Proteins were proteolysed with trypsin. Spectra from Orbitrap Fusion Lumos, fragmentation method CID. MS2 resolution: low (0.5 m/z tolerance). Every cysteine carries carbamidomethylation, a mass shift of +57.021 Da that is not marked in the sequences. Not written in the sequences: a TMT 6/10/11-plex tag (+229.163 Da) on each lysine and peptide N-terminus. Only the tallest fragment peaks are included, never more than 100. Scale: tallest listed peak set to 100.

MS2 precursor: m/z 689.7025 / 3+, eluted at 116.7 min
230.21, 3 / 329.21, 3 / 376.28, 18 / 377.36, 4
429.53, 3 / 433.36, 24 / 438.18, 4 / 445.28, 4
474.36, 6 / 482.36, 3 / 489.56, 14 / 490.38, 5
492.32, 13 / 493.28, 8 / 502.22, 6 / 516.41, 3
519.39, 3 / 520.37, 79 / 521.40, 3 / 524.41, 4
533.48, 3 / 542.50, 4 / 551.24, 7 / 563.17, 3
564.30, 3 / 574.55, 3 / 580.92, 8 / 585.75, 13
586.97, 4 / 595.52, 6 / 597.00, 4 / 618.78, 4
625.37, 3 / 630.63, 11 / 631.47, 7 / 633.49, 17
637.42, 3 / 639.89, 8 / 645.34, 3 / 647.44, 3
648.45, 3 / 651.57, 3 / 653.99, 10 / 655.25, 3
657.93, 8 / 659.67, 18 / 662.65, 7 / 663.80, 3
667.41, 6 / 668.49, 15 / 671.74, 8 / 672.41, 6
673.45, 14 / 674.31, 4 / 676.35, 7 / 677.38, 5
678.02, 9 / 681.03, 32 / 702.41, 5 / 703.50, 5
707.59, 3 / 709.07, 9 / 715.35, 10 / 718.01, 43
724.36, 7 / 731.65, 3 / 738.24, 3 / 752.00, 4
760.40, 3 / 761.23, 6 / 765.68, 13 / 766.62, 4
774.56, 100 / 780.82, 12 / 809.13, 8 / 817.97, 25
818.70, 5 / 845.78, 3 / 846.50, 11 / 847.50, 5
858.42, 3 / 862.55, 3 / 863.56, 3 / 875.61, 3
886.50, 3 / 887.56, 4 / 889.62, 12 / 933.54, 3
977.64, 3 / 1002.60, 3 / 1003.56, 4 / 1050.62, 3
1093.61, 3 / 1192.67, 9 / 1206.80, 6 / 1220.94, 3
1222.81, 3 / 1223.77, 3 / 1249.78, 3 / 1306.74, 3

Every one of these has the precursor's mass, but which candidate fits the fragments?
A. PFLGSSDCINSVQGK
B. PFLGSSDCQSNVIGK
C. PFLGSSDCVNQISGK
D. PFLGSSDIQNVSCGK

C (PFLGSSDCVNQISGK). How many b and y ions match? 12 for A, 13 for B, 18 for C and 10 for D.

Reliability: 99%
Assigned peaks: 376.28 is y1, 377.36 is y1 iso1, 433.36 is y2, 474.36 is b2, 520.37 is y3, 521.40 is y3 iso1, 625.37 is y9++, 633.49 is y4, 653.99 is b10++, 709.07 is b11-H2O++, 718.01 is b11++, 765.68 is b12-H2O++, 774.56 is b12++, 809.13 is b13-H2O++, 817.97 is b13++, 846.50 is b14++, 875.61 is y6, 933.54 is b7, 1093.61 is b8, 1192.67 is b9, 1249.78 is y9, 1306.74 is b10